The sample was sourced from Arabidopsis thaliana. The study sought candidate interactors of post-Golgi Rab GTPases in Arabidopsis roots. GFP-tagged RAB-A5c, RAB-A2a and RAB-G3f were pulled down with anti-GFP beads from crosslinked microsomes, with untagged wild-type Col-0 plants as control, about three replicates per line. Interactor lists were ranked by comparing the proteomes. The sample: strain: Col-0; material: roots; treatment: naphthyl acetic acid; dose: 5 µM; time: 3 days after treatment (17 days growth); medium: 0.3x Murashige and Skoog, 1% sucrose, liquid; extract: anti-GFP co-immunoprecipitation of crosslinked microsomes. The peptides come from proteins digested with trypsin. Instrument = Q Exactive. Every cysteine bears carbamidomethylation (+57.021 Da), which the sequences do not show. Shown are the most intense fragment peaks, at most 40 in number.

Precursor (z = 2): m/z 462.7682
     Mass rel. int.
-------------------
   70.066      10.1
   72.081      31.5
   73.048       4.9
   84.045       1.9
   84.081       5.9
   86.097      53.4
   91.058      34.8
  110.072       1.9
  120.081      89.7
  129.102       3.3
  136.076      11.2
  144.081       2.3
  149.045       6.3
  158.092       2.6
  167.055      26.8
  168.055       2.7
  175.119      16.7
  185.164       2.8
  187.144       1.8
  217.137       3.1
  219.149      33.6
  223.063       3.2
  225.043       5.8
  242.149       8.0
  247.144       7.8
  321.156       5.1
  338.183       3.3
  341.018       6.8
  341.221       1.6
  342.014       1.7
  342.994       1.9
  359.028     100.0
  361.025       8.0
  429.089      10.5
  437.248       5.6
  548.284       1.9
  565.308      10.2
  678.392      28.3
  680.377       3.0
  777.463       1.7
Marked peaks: {"y1": 175.12, "y2": 338.18, "y3": 437.25, "y4": 565.31, "y5": 678.39, "y6": 777.46, "b2": 247.14, "y1-NH3": 158.09, "y2-NH3": 321.16, "y4-NH3": 548.28, "a2": 219.15, "LQ internal": 242.15, "VLQ internal": 341.22, "V immonium": 72.08, "Q-NH3 immonium": 84.05, "L/I immonium": 86.10, "F immonium": 120.08, "Y immonium": 136.08}
Proposed peptide: FVLQVYR [0.99]
Mods: none | Formula: C45H69N11O10 | Calculated monoisotopic mass: 923.5229 Da | Explained intensity: 56% | Backbone bonds with an ion: 6 of 6 | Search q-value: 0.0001 | Precursor neutral mass: 923.522 Da | Order not fixed by the main ion series: none